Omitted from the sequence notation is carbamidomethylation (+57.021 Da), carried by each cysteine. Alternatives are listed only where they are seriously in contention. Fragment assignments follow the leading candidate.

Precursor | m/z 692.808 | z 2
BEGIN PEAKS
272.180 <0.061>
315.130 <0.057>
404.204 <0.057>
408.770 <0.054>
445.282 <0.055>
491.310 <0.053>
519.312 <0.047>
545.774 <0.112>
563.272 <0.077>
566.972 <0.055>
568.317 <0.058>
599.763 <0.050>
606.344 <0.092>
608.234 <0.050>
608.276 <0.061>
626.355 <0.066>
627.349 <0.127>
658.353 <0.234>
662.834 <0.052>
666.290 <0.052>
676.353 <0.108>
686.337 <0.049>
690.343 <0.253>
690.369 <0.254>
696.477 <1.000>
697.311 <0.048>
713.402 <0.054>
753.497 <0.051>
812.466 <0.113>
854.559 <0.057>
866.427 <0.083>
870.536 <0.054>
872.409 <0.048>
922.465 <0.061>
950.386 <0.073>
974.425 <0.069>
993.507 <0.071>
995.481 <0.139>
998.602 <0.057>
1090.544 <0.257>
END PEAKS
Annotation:
519.312 → y5
606.344 → y6
866.427 → y8
995.481 → y9
Sequences that fit:
- AASCEEMSTALSK [high]
Modifications: only the fixed ones
Formula: C54H93N15O23S2
Monoisotopic mass: 1383.6010 Da
Explained intensity: 8%
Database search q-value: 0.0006
Order not shown by the fragments: A1-C4, E6-M7, T9-K13

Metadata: Sample source (organism): Arabidopsis thaliana. Recorded for this sample: extract: IgG bead affinity purification, in-gel tryptic digest. Peptides were generated by digestion with trypsin. Instrument: maXis.